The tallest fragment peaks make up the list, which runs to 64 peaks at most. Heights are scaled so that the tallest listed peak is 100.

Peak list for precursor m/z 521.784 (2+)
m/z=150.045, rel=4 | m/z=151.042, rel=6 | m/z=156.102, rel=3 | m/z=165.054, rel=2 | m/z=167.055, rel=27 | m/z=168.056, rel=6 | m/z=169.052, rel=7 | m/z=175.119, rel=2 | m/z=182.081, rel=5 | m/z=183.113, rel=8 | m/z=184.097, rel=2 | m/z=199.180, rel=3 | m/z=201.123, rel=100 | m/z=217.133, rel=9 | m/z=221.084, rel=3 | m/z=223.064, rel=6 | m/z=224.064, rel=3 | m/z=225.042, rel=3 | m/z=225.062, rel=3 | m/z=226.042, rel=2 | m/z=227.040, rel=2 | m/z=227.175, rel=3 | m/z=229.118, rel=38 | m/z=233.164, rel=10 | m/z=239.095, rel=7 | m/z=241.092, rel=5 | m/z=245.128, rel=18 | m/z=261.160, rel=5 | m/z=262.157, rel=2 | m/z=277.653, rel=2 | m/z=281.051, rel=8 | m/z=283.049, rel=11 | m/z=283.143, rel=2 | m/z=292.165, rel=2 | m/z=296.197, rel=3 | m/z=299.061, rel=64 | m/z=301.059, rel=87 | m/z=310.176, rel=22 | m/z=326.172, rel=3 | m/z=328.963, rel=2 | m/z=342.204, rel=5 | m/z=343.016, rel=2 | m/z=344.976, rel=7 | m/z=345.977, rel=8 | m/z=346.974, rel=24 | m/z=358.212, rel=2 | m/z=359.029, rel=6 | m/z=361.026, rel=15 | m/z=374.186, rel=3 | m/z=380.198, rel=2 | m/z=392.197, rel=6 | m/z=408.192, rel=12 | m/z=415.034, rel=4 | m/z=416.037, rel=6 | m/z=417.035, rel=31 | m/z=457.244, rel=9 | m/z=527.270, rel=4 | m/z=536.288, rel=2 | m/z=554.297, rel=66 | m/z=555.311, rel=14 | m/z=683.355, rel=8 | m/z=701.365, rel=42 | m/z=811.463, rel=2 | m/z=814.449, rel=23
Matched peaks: 201.123 = a2+, 554.297 = y4+, 701.365 = y5+, 229.118 = b2+, 814.449 = y6+, 310.176 = y2+, 408.192 = internal PFY, 457.244 = y3+, 392.197 = internal FPF, 342.204 = b3+, 536.288 = y4-H2O+, 292.165 = y2-H2O+, 358.212 = internal IFP, 277.653 = y4++
Best hit: DLIFPFYK
P(correct): 0.99
Modified residues: none
Molecular formula: C54H75N9O12
Bond coverage: 5 of 7
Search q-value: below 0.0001
Species: Aquifex aeolicus
Measured neutral mass: 1041.553 Da
Order not shown by the fragments: D1-L2, Y7-K8

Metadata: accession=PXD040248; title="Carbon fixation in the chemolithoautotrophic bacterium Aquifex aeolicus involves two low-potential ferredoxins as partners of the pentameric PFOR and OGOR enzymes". The sample comes from Aquifex aeolicus. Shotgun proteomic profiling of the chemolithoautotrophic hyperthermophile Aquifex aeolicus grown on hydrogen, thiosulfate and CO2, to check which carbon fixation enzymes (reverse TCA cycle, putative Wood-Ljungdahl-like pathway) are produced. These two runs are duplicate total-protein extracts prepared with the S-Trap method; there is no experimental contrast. Sample conditions: strain: VF5; material: cells; medium: SME mineral medium with thiosulfate under H2/CO2; time: late exponential phase; extract: total protein extract (5% SDS), S-Trap digestion. Proteolysis was carried out with trypsin. Instrument: Q Exactive (fragmentation by HCD).